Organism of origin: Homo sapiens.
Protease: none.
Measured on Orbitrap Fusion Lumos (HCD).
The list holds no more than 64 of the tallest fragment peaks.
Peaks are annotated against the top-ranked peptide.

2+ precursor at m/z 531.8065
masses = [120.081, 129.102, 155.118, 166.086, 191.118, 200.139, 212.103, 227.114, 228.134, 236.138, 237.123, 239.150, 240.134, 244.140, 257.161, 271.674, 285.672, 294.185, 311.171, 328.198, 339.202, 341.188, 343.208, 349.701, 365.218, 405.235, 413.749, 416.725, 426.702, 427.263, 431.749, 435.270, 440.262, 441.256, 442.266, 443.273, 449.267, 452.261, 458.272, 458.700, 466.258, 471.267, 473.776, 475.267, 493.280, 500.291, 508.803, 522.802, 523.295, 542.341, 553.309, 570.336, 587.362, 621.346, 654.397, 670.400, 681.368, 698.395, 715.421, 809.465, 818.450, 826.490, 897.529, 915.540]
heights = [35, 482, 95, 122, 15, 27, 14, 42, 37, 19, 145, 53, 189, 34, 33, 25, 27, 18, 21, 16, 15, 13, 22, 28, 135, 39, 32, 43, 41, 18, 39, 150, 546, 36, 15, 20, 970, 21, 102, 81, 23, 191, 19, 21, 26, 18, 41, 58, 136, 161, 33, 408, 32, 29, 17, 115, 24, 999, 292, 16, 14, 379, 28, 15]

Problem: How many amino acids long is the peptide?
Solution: Its length is 9 residues.

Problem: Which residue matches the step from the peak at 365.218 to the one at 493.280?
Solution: With a residue mass of 128.059, glutamine (Q) matches the gap of 128.062.

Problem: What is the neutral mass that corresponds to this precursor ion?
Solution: 1061.598 Da, the result of (m/z minus 1.00728) times 2.

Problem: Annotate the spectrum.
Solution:
120.08: imm(F)
166.09: y1
200.14: internal KA
227.11: b2-NH3
228.13: internal VQ
236.14: b4 2+
237.12: y2
244.14: b2
257.16: internal QK
285.67: b5 2+
328.20: internal QKA
341.19: b6-NH3 2+
343.21: b3
349.70: b6 2+
365.22: y3
405.24: b7-NH3 2+
413.75: b7 2+
427.26: internal VQKA
440.26: b8-H2O 2+
443.27: a4
449.27: b8 2+
471.27: b4
475.27: y4-H2O
493.28: y4
522.80: precursor-H2O 2+
523.30: precursor-NH3 2+
542.34: a5
553.31: b5-NH3
570.34: b5
670.40: a6
681.37: b6-NH3
698.40: b6
809.47: b7-NH3
826.49: b7
897.53: b8

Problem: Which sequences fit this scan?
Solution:
  SRVQVQKAF, probability 99%

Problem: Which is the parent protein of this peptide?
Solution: Apolipoprotein L6 (APOL6, Q9BWW8), residues 214 to 222.